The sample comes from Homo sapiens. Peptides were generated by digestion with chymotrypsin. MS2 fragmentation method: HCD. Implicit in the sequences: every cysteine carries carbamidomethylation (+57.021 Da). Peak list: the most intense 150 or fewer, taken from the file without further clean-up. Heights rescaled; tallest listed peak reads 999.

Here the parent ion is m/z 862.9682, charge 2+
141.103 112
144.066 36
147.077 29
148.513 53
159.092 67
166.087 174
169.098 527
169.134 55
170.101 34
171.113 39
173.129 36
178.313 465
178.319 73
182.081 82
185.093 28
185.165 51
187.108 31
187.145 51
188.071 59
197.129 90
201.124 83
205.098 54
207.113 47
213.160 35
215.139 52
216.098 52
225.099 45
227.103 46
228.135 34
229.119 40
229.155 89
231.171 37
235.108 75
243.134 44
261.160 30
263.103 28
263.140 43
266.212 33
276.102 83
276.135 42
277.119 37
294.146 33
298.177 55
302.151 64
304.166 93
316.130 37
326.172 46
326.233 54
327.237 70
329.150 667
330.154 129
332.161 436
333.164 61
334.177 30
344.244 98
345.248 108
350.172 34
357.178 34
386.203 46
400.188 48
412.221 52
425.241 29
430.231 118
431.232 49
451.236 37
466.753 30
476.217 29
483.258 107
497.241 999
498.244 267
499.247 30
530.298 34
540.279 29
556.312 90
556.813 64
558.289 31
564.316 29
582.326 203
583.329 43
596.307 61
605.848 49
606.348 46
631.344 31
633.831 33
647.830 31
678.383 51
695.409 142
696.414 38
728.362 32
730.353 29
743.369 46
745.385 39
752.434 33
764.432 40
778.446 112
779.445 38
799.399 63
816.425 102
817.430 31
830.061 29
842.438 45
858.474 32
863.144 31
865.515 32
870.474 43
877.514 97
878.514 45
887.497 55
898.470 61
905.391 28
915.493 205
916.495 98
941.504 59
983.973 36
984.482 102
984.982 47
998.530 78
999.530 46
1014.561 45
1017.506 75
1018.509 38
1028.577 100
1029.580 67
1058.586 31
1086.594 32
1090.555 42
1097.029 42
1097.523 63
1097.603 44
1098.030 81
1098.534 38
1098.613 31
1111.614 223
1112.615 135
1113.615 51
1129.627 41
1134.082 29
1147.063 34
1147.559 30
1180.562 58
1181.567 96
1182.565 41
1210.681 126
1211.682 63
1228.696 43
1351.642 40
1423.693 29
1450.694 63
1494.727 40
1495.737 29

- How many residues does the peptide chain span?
  The peptide is 16 residues long.

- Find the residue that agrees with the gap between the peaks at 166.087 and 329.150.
  The observed gap, 163.063, agrees with the residue mass of tyrosine (Y), 163.063.

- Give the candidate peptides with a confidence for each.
  LGYPVTNAVITVPAYF (99%)

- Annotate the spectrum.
  y1 (166.087) | b2 (171.113) | internal PVT (298.177) | y2 (329.150) | y2+i (330.154) | internal PAY (332.161) | internal PAY+i (333.164) | b3 (334.177) | internal VTNA (386.203) | y3 (400.188) | internal PVTN (412.221) | internal VPAY (431.232) | internal PVTNA (483.258) | y4 (497.241) | y4+i (498.244) | y4+2i (499.247) | b5 (530.298) | internal PVTNAV (582.326) | internal PVTNAV+i (583.329) | y5 (596.307) | b6 (631.344) | b7-17 (728.362) | b7 (745.385) | b8-17 (799.399) | b8 (816.425) | b8+i (817.430) | a9 (887.497) | b9-17 (898.470) | b9 (915.493) | b9+i (916.495) | b10 (1028.577) | b10+i (1029.580) | b11-18 (1111.614) | b11-18+i (1112.615) | b11-18+2i (1113.615) | b11 (1129.627) | b12-18 (1210.681) | b12-18+i (1211.682) | b12 (1228.696)

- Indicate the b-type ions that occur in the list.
  b2, b3, b5, b6, b7, b8, b9, b10, b11 and b12.